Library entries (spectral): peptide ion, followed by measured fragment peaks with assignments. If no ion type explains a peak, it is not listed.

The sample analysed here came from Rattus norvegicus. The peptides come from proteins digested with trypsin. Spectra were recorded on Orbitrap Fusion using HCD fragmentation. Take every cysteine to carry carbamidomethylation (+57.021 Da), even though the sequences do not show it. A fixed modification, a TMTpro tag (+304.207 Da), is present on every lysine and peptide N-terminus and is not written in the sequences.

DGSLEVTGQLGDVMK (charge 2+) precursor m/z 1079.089
305.214  35 (cleaved tag), 420.241  61 (b1)
451.320  100 (y1), 477.262  13 (b2)
536.300  10 (a3), 564.295  38 (b3)
582.360  54 (y2), 649.384  11 (a4)
659.367  8 (b4-18), 677.378  38 (b4)
681.429  52 (y3), 778.426  14 (a5)
796.454  13 (y4), 806.421  96 (b5)
853.477  48 (y5), 905.489  54 (b6)
966.560  20 (y6), 988.527  10 (b7-18)
1006.536  18 (b7), 1063.558  12 (b8)
1070.082  8 (parent-18^2), 1094.619  6 (y7)
1151.639  24 (y8), 1163.621  6 (a9)
1191.616  31 (b9), 1252.688  21 (y9)
1304.702  14 (b10), 1351.754  13 (y10)
1476.751  18 (b12), 1737.941  6 (y14)
Estimated confidence: 99%